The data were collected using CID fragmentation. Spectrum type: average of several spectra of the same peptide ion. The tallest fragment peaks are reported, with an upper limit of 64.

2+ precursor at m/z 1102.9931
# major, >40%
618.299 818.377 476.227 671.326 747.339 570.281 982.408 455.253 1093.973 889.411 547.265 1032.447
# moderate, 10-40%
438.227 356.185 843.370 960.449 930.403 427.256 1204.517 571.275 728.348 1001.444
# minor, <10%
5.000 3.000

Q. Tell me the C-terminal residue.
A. Lysine (K)

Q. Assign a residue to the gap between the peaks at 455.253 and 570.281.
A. A difference of 115.028 is observed; it matches aspartate (D), residue mass 115.027.

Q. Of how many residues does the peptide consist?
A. Residue count: 23.

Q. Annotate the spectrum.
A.
| m/z | ion |
|---|---|
| 476.227 | y4 |
| 547.265 | y5 |
| 618.299 | y6 |
| 747.339 | y7 |
| 818.377 | y8 |
| 889.411 | y9 |
| 960.449 | y10 |
| 1204.517 | y12 |
| 982.408 | y20²⁺ |
| 356.185 | b4 |
| 455.253 | b5 |
| 570.281 | b6 |
| 671.326 | b7 |
| 728.348 | b8 |
| 843.370 | b9 |
| 930.403 | b10 |
| 1001.444 | b11 |
| 438.227 | b5-NH3 |
| 427.256 | a5 |
| 1093.973 | p-H2O²⁺ |
| 571.275 | b6 13C |

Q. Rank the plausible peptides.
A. AAVNVDTGDSADEAAAEAAAEEK, 99%

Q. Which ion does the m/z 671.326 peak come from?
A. The ion observed at m/z 671.326 is b7. It represents the first 7 residues (AAVNVDT), charge 1+.

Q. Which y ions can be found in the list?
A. y4, y5, y6, y7, y8, y9, y10, y12 and y20.